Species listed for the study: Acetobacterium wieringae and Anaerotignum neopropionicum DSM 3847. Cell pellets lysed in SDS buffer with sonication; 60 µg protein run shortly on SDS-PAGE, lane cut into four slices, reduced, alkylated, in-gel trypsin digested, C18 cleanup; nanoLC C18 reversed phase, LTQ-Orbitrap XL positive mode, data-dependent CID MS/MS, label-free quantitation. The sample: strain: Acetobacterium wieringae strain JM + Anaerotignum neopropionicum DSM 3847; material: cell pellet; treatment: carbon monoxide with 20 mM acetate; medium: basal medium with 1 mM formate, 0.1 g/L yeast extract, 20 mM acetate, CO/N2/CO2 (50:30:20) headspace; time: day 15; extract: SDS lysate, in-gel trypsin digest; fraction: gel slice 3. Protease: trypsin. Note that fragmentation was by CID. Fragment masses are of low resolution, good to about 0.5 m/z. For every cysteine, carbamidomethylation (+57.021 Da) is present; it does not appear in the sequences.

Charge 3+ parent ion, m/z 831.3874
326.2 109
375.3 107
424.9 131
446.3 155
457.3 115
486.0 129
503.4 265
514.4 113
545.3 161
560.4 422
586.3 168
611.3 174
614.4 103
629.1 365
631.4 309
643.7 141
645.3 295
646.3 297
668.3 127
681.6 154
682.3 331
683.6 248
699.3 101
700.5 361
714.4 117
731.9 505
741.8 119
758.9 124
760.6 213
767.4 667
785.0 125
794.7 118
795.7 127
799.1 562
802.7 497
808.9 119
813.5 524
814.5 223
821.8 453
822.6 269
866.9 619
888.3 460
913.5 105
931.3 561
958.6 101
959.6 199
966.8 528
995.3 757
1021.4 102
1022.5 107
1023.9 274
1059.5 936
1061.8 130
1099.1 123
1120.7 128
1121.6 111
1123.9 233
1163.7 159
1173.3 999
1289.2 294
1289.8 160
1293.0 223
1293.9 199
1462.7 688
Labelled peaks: y3 = 375.3 | y4 = 446.3 | y5 = 503.4 | y6 = 560.4 | y7 = 631.4 | y10 = 888.3 | y11 = 959.6 | b11 = 1163.7 | b13^2 = 682.3 | b14 = 1462.7 | b14^2 = 731.9 | b15^2 = 767.4 | b16^2 = 802.7 | b18^2 = 866.9 | b19^2 = 931.3 | b20^2 = 966.8 | b21^2 = 995.3 | b23^2 = 1059.5 | b24^2 = 1123.9 | y9-H2O = 813.5 | b6-NH3 = 586.3
Hits:
- WSGTGNTQEMAEAVAAGAEAGGAEVK: strong, 90%
Modifications: none
Mass error: +4.7 ppm
Cleavages seen: 12 of 25
Observed mass: 2491.140 Da